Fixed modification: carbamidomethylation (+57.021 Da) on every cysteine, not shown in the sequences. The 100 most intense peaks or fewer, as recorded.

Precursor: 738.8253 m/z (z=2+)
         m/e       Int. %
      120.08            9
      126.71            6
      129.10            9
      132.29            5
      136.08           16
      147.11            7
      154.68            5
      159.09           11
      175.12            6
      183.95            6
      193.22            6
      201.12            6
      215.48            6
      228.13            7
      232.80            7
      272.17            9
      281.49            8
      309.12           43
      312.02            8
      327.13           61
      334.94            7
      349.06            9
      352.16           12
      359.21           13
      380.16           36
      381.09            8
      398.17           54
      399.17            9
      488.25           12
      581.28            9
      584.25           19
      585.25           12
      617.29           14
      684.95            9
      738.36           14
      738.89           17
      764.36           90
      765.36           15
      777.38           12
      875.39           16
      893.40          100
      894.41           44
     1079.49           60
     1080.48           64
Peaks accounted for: 175.12: y1+; 272.17: y2+; 359.21: y3+; 488.25: y4+; 617.29: y5+; 764.36: y6+; 893.40: y7+; 1079.49: y8+; 327.13: b3+; 398.17: b4+; 584.25: b5+; 875.39: y7-H2O+; 309.12: b3-H2O+; 380.16: b4-H2O+; 120.08: F immonium; 159.09: W immonium; 585.25: b5+ M+1; 765.36: y6+ M+1; 894.41: y7+ M+1
Leading candidate: (-17.03)-QNTAWEFEESPR (prob. 99%)
Chemical formula: C65H89N17O23 | Calculated monoisotopic mass: 1475.6317 Da | Matched intensity: 69% | Cleavages seen: 9 of 11 | Organism: Homo sapiens | Observed mass: 1475.636 Da

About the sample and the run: The sample comes from Homo sapiens. Proteins were cut into peptides with trypsin. Note that fragmentation was by HCD.